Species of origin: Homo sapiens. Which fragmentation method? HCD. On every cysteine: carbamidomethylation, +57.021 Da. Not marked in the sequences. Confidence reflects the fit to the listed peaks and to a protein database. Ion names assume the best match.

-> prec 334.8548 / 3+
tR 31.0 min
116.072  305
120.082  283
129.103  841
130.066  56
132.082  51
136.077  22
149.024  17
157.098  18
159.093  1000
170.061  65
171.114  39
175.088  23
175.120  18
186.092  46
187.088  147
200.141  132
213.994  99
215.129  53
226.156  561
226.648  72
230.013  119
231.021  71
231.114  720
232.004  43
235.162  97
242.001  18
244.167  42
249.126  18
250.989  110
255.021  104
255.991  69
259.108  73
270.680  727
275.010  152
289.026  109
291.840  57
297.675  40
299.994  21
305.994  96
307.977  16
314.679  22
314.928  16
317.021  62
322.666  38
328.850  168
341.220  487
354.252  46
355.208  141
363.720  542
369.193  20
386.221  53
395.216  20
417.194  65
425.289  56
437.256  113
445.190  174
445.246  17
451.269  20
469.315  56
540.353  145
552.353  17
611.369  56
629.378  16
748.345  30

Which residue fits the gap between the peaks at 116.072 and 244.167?
The residue mass of lysine (K) is 128.095, which matches the gap of 128.095.

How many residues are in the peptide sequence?
8 residues in total.

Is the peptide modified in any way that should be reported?
The answer is no.

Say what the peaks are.
116.072 → y1
244.167 → y2
341.220 → y3
171.114 → y3++
469.315 → y4
235.162 → y4++
540.353 → y5
270.680 → y5++
363.720 → y6++
437.256 → y7++
291.840 → y7+++
226.156 → y2-H2O
226.648 → y4-NH3++
355.208 → y6-NH3++
259.108 → b2-H2O
445.190 → b3-H2O
322.666 → b5-H2O++
249.126 → a2
328.850 → prec-H2O+++
200.141 → internal AK
354.252 → internal KPK
386.221 → internal WAK
425.289 → internal AKPK
120.082 → immonium F
159.093 → immonium W

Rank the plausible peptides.
EFWAKPKP (confidence 99%)